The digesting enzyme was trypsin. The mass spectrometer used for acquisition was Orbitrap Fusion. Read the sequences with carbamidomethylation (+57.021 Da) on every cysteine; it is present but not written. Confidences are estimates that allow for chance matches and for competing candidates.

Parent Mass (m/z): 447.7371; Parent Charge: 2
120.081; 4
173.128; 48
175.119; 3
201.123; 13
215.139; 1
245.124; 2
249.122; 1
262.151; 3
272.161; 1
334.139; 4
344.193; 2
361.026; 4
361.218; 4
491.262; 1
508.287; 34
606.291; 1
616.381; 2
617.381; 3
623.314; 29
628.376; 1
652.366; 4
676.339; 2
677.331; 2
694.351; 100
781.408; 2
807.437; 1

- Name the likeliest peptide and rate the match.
  SLADFVSR
Posterior probability: 99%

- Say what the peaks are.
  {"175.12": "y1", "262.15": "y2", "361.22": "y3", "508.29": "y4", "623.31": "y5", "694.35": "y6", "807.44": "y7", "201.12": "b2", "272.16": "b3", "245.12": "y2-NH3", "344.19": "y3-NH3", "491.26": "y4-NH3", "606.29": "y5-NH3", "676.34": "y6-H2O", "677.33": "y6-NH3", "173.13": "a2", "334.14": "internal ADF", "120.08": "imm F"}